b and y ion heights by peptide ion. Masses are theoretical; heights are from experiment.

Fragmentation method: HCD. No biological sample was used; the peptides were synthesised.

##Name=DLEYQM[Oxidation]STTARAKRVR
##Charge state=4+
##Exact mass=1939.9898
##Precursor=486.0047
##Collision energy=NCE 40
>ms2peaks
175.119	43 "y1"
229.118	91 "b2"
274.187	11 "y2"
315.214	6 "y5++"
319.874	6 "y8+++"
353.556	13 "y9+++"
358.161	15 "b3"
382.567	28 "y10+++"
393.264	2 "y6++"
428.783	11 "y7++"
430.288	4 "y3"
431.579	13 "y11+++"
474.265	11 "y12+++"
479.307	17 "y8++"
528.619	17 "y13+++"
529.831	33 "y9++"
571.634	4 "y14+++"
573.347	100 "y10++"
629.421	4 "y5"
646.864	39 "y11++"
710.894	19 "y12++"
$$$$

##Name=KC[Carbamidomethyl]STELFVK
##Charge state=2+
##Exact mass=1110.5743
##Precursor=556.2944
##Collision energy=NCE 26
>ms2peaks
147.113	35 "y1"
246.181	20 "y2"
289.133	10 "b2"
360.173	3 "b6++"
393.250	9 "y3"
433.707	4 "b7++"
483.242	2 "b8++"
492.247	6 "y8++"
506.334	10 "y4"
606.255	8 "b5"
635.376	4 "y5"
719.339	21 "b6"
736.424	7 "y6"
823.456	46 "y7"
866.408	41 "b7"
965.476	33 "b8"
983.487	100 "y8"
$$$$

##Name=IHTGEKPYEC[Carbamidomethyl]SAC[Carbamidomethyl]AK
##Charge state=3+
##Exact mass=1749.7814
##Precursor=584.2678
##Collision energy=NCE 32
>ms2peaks
147.113	14 "y1"
218.150	11 "y2"
251.150	100 "b2"
348.644	1 "y6++"
352.198	10 "b3"
378.181	12 "y3"
449.218	8 "y4"
536.250	18 "y5"
538.262	5 "b5"
543.223	22 "y9++"
607.271	17 "y10++"
608.277	4 "b10++"
666.357	3 "b6"
696.280	28 "y6"
700.303	20 "y12++"
750.827	84 "y13++"
767.327	1 "b13++"
819.356	7 "y14++"
825.323	23 "y7"
988.386	14 "y8"
1085.439	77 "y9"
1213.534	3 "y10"
$$$$

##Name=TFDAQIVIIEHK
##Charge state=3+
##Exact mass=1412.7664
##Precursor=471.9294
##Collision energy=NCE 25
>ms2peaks
147.113	7 "y1"
249.123	21 "b2"
263.653	2 "y4++"
284.172	14 "y2"
320.195	9 "y5++"
364.150	7 "b3"
369.729	7 "y6++"
413.214	13 "y3"
426.271	2 "y7++"
435.187	4 "b4"
490.300	8 "y8++"
525.819	14 "y9++"
526.298	33 "y4"
563.246	23 "b5"
583.332	100 "y10++"
639.382	80 "y5"
656.867	27 "y11++"
676.330	22 "b6"
738.451	49 "y6"
775.398	4 "b7"
851.535	23 "y7"
979.594	3 "y8"
$$$$

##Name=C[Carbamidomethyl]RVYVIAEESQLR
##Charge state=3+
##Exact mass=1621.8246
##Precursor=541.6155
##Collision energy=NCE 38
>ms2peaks
159.073	2 "b2++"
175.119	32 "y1"
288.203	12 "y2"
317.139	7 "b2"
339.673	2 "b5++"
416.207	9 "b3"
416.262	5 "y3"
503.294	49 "y4"
579.271	59 "b4"
632.336	49 "y5"
678.339	100 "b5"
761.379	50 "y6"
791.423	31 "b6"
832.416	72 "y7"
862.460	13 "b7"
945.500	7 "y8"
991.503	6 "b8"
$$$$

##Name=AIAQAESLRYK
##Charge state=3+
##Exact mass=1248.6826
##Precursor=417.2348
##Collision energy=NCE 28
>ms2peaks
147.113	5 "y1"
185.128	28 "b2"
256.166	3 "b3"
310.176	3 "y2"
333.700	4 "y5++"
398.222	3 "y6++"
433.740	19 "y7++"
466.277	6 "y3"
497.769	13 "y8++"
533.288	75 "y9++"
579.361	6 "y4"
589.830	4 "y10++"
666.393	31 "y5"
795.436	32 "y6"
866.473	100 "y7"
994.532	2 "y8"
$$$$

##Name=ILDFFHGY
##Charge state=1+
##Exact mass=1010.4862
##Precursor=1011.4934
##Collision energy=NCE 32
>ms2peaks
227.175	8 "b2"
342.202	32 "b3"
376.162	100 "y3"
489.271	8 "b4"
523.230	23 "y4"
636.339	7 "b5"
670.298	13 "y5"
773.398	24 "b6"
785.325	9 "y6"
830.420	16 "b7"
898.409	3 "y7"
$$$$

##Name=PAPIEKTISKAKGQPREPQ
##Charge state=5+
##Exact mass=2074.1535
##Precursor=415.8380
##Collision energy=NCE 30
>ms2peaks
147.076	39 "y1"
169.097	100 "b2"
244.129	15 "y2"
266.150	7 "b3"
369.213	5 "b7++"
379.234	9 "b4"
469.271	8 "b9++"
505.773	6 "y9++"
516.303	13 "b15+++"
523.302	13 "y14+++"
566.316	11 "y15+++"
569.820	4 "y10++"
611.351	8 "b17+++"
613.336	24 "y11++"
626.326	25 "y5"
669.878	9 "y12++"
720.402	16 "y13++"
784.449	16 "y14++"
811.406	12 "y7"
848.971	6 "y15++"
$$$$

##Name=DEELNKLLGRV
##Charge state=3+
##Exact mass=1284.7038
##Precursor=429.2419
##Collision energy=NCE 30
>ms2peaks
118.086	2 "y1"
222.650	3 "y4++"
245.077	35 "b2"
274.187	1 "y2"
331.209	58 "y3"
343.240	10 "y6++"
374.119	14 "b3"
400.261	21 "y7++"
444.293	100 "y4"
456.803	21 "y8++"
487.203	4 "b4"
521.324	39 "y9++"
557.377	57 "y5"
585.846	4 "y10++"
601.246	2 "b5"
685.472	14 "y6"
799.515	15 "y7"
842.425	4 "b7"
$$$$

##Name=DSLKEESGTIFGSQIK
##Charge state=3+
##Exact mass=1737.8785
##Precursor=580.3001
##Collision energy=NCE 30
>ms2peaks
147.113	11 "y1"
203.066	4 "b2"
260.197	6 "y2"
316.150	1 "b3"
340.192	20 "y6++"
388.255	2 "y3"
395.185	1 "b7++"
396.734	4 "y7++"
444.245	1 "b4"
474.219	5 "b9++"
475.287	9 "y4"
532.309	66 "y5"
573.288	3 "b5"
679.377	100 "y6"
702.330	5 "b6"
712.375	2 "y13++"
789.362	4 "b7"
792.461	12 "y7"
846.384	7 "b8"
893.509	3 "y8"
947.432	18 "b9"
1060.516	6 "b10"
$$$$